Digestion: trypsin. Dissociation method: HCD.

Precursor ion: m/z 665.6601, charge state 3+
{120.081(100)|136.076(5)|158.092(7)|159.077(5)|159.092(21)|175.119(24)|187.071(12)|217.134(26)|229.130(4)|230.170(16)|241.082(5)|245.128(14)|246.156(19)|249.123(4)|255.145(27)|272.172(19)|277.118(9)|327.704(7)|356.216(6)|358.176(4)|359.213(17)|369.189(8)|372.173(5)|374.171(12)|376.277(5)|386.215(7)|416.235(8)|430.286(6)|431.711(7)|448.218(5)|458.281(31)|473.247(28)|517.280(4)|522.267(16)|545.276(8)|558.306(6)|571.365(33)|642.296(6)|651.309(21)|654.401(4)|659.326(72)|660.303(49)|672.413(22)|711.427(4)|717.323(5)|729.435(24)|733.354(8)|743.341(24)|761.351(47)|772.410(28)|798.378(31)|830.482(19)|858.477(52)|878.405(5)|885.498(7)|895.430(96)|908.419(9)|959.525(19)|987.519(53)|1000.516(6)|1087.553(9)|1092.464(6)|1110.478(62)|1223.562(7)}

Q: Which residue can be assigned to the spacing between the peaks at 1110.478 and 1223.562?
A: The observed gap, 113.084, agrees with the residue mass of leucine or isoleucine (L/I), 113.084.

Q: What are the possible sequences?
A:
1. (tmt)-GEEDTFSDLIWSNPR	0.98

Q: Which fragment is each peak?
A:
mz,ion
120.08,immonium F
659.33,y5
1110.48,b8
660.30,b4
761.35,b5
772.41,y6
473.25,y4
255.15,y2-17
743.34,b5-18
175.12,y1
159.09,immonium W
272.17,y2
230.17,intact tag
1087.55,y9
908.42,b6
369.19,y3-17
416.24,b2
545.28,b3
733.35,a5
885.50,y7
158.09,y1-17
386.22,y3
1223.56,b9
1000.52,y8
1092.46,b8-18
642.30,b4-18
249.12,internal TF
517.28,a3